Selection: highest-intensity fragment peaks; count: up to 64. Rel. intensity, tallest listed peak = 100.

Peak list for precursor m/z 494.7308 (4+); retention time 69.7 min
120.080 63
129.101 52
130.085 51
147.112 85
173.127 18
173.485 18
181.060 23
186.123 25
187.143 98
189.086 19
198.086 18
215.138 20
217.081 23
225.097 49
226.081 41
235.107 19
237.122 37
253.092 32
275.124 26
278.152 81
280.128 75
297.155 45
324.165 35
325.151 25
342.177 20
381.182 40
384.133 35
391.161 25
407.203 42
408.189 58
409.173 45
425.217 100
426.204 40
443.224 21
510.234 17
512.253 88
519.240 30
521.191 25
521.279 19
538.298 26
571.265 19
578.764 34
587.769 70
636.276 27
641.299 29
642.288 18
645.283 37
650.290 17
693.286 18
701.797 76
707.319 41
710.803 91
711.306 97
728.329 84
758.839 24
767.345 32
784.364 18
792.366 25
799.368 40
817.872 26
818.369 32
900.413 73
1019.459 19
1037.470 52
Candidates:
- QNVTIMDHHTASESFMK, almost certain, 99%
Elemental formula: C83H130N24O28S2
Precursor mass error: +0.7 ppm
Share of listed intensity explained: 74%
Bonds covered: 14 of 16
Source protein: Nitric oxide synthase, inducible (Nos2, P29477)
Protein's organism: Mus musculus
Precursor neutral mass: 1974.894 Da
Ion assignments: 147.112 [y1+ +K]; 278.152 [y2+ +M]; 425.217 [y3+ +F]; 512.253 [y4+ +S]; 641.299 [y5+ +E]; 728.329 [y6+ +S]; 799.368 [y7+ +A]; 900.413 [y8+ +T]; 1037.470 [y9+ +H]; 519.240 [y9++]; 587.769 [y10++ +H]; 645.283 [y11++ +D]; 710.803 [y12++ +M]; 767.345 [y13++ +I]; 817.872 [y14++ +T]; 342.177 [b3+ +QNV]; 443.224 [b4+ +T]; 129.101 [y1-H2O+]; 130.085 [y1-NH3+]; 711.306 [y6-NH3+]; 1019.459 [y9-H2O+]; 510.234 [y9-H2O++]; 578.764 [y10-H2O++]; 636.276 [y11-H2O++]; 701.797 [y12-H2O++]; 225.097 [b2-H2O+]; 226.081 [b2-NH3+]; 324.165 [b3-H2O+]; 325.151 [b3-NH3+]; 538.298 [b5-H2O+]; 784.364 [b7-H2O+]; 187.143 [internal-TI-CO]; 189.086 [internal-SE-CO]; 215.138 [internal-TI]; 217.081 [internal-SE]; 235.107 [internal-SF]; 253.092 [internal-DH]; 275.124 [internal-HH]; 384.133 [internal-MDH]; 521.191 [internal-MDHH]; 120.080 [Imm-F]; 818.369 [y14++ 13C]

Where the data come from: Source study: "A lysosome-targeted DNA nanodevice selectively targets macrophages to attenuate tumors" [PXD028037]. Organism of origin: Mus musculus. Digestion enzyme: trypsin. For these measurements the instrument was Orbitrap Fusion Lumos and fragmentation was done by HCD.